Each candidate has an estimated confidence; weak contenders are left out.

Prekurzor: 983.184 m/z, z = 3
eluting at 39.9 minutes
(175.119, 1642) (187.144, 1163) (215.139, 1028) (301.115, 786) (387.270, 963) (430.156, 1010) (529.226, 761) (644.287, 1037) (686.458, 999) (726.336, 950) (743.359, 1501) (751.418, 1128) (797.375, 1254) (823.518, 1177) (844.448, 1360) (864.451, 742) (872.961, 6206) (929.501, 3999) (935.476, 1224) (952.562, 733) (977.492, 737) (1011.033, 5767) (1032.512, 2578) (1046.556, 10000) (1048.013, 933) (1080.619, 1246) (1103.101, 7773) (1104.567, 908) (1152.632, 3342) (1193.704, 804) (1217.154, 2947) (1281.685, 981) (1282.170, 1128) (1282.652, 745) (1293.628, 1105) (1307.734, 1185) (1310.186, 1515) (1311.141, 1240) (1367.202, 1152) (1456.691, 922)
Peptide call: LTNGEEVIAYIGGEGHNLQEHSIVLVR, very high, 99%
Molecular formula: C129H207N37O42
Theoretical neutral mass: 2946.5199 Da
From protein: Small ribosomal subunit protein uS12 (rpsL, B2UMU4)
Protein's organism: Akkermansia muciniphila
Precursor neutral mass: 2946.530 Da
Fragment matches:
y19²⁺ 1046.556
y20²⁺ 1103.101
y16²⁺ 872.961
y18²⁺ 1011.033
y17²⁺ 929.501
y21²⁺ 1152.632
y22²⁺ 1217.154
y1 175.119
y24²⁺ 1310.186
b7 743.359
y15²⁺ 844.448
y9 1080.619
y11 1307.734
y7 823.518
a2 187.144
y25²⁺ 1367.202
y13²⁺ 751.418
b6 644.287
b2 215.139
internal-NGEE 430.156
y6 686.458
y23²⁺ 1281.685
y3 387.270
b7-NH3 726.336
y10 1193.704
internal-NGE 301.115
y16-NH3²⁺ 864.451
y8 952.562
Apparently also in the isolation window: FILHYNFPPFSVGDTGR, 2+, precursor 984.00. Ions: b7 935.476, y10 1032.512, y12 1293.628, y13 1456.691

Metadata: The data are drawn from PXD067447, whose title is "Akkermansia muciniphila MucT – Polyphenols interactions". This one is from Akkermansia muciniphila ATCC BAA-835. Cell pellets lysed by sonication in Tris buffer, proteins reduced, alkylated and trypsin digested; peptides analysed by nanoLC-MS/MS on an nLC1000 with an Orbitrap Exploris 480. Sample details: strain: MucT (ATCC BAA-835); material: cells; medium: basal medium; treatment: vehicle control; time: 21 h. enzyme=trypsin. The peptide ions were fragmented by HCD; the mass spectrometer was Orbitrap Exploris 480.